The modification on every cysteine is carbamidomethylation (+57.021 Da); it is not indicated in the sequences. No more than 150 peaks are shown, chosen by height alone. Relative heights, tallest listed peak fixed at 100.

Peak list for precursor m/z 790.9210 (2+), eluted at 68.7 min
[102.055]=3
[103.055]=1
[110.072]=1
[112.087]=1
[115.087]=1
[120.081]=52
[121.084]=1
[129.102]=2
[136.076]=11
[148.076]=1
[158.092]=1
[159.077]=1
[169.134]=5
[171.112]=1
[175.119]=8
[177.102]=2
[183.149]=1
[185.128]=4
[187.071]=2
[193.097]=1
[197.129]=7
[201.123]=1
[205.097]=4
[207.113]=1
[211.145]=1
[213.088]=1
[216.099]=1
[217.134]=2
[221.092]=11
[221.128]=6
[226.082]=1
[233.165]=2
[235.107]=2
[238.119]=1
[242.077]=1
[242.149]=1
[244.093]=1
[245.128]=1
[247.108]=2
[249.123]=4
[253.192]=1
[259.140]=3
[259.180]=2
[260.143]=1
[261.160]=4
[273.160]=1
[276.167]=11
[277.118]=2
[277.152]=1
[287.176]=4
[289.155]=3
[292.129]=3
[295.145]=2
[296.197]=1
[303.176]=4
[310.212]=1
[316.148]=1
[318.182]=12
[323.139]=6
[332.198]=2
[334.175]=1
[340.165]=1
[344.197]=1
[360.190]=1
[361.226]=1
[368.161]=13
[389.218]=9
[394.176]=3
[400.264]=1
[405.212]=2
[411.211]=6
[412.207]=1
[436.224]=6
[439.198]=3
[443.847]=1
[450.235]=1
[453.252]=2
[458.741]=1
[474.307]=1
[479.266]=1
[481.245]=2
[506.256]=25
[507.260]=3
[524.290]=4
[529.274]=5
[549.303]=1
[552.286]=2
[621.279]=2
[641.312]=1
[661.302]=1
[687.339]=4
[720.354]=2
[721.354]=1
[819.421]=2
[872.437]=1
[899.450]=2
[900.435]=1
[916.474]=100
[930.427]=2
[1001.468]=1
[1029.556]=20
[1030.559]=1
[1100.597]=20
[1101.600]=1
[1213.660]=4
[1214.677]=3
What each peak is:
ion	m/z
y1 +R	175.119
y2 +T	276.167
y3 +E	405.212
y4 +T	506.256
y5 +D	621.279
y6 +V	720.354
y7 +V	819.421
y8 +P	916.474
y8^2	458.741
y9 +L	1029.556
y10 +A	1100.597
b2 +YG	221.092
b3 +F	368.161
b4 +L	481.245
b5 +A	552.286
y1-17	158.092
y2-17	259.140
y8-17	899.450
a2	193.097
a3	340.165
a4	453.252
a5	524.290
int(PV-28)	169.134
int(GF-28)	177.102
int(LP-28)	183.149
int(LA)	185.128
int(PV)	197.129
int(GF)	205.097
int(LP)	211.145
int(FL-28)	233.165
int(FL)	261.160
int(PVV)	296.197
int(LPV)	310.212
int(VDT)	316.148
int(GFL)	318.182
int(FLA)	332.198
int(GFLA)	389.218
int(PVVDTE)	641.312
immonium E	102.055
immonium R-17	112.087
immonium F	120.081
immonium Y	136.076
immonium F M+1	121.084
y2-17 M+1	260.143
y4 M+1	507.260
y6 M+1	721.354
y9 M+1	1030.559
y10 M+1	1101.600
Top candidate: YGFLALPVVDTETR - 99%
PTMs: none
Elemental formula: C73H113N17O22
Monoisotopic mass: 1579.8246 Da
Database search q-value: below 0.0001
Neutral mass: 1579.827 Da
Residues whose order the peaks leave open: Y1-G2
Likely also present: TFFELTPFGEEAANEGTPEQR, charge 3, m/z 790.70; its peaks: b2 249.123, y2 303.176, y4 529.274, y6 687.339, y8 930.427, y9 1001.468

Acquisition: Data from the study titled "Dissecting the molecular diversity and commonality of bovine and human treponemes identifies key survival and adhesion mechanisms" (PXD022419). Sample conditions: material: cell pellet. Proteins were digested with trypsin. The spectra were recorded on Q Exactive.